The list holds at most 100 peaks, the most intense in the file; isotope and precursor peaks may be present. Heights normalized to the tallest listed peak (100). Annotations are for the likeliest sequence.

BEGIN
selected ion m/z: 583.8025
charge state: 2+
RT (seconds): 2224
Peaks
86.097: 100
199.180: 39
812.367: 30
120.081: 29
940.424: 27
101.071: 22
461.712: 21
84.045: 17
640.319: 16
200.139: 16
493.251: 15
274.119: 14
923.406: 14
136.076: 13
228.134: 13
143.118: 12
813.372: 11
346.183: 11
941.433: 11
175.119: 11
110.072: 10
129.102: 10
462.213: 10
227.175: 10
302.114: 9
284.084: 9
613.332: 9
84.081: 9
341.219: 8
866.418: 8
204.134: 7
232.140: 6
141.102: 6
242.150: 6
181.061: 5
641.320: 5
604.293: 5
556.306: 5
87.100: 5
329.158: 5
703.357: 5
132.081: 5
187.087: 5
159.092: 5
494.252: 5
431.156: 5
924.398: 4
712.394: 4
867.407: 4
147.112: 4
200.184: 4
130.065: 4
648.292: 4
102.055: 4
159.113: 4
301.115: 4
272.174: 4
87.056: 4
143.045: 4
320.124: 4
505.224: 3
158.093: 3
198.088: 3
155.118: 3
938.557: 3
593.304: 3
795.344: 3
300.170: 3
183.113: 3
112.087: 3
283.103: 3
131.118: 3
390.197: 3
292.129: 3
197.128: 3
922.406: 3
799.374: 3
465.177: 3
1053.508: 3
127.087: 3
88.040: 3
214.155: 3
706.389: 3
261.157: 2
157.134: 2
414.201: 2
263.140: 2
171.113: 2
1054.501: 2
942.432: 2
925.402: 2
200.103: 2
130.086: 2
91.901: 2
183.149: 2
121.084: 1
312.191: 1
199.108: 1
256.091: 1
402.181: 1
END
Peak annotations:
ion	m/z
y1 +R	175.119
y2 +G	232.140
y3 +N	346.183
y4 +F	493.251
y5 +F	640.319
y6 +D[Carbamidomethyl]	812.367
y7 +Q	940.424
y8 +L	1053.508
b2 +LL	227.175
y1-NH3	158.093
y3-NH3	329.158
y6-NH3	795.344
y7-H2O	922.406
y7-NH3	923.406
y7-H2O(2+)	461.712
a2	199.180
int. LQ-CO	214.155
int. LQ	242.150
int. D[Carbamidomethyl]F-CO	292.129
int. QD[Carbamidomethyl]	301.115
int. D[Carbamidomethyl]F	320.124
imm. Q-NH3	84.045
imm. L/I	86.097
imm. N	87.056
imm. Q	101.071
imm. R-NH3	112.087
imm. F	120.081
imm. L/I 13C	87.100
imm. F 13C	121.084
a2 13C	200.184
y7-H2O(2+) 13C	462.213
y4 13C	494.252
y5 13C	641.320
y6 13C	813.372
y7 13C	941.433
y7 13C2	942.432
First choice: LLQD[Carbamidomethyl]FFNGR
How sure: 0.90
Calculated monoisotopic mass: 1165.5880 Da
Backbone bonds with an ion: 8 of 8
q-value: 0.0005
Source protein: Heat shock 70 kDa protein 1A (HSPA1A, P0DMV8)
Location: 349-357
Taxon: Homo sapiens
Stretches of unproven order: none

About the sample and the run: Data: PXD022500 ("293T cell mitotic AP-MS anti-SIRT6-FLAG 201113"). In terms of species, the sample is from Homo sapiens. Sample details: strain: HEK293T; material: cells; treatment: paclitaxel (mitotic arrest); time: mitosis; medium: DMEM with 10% fetal bovine serum; extract: anti-FLAG immunoprecipitation, in-gel digest. Protease for the digest: trypsin. Instrument: Q Exactive HF, HCD.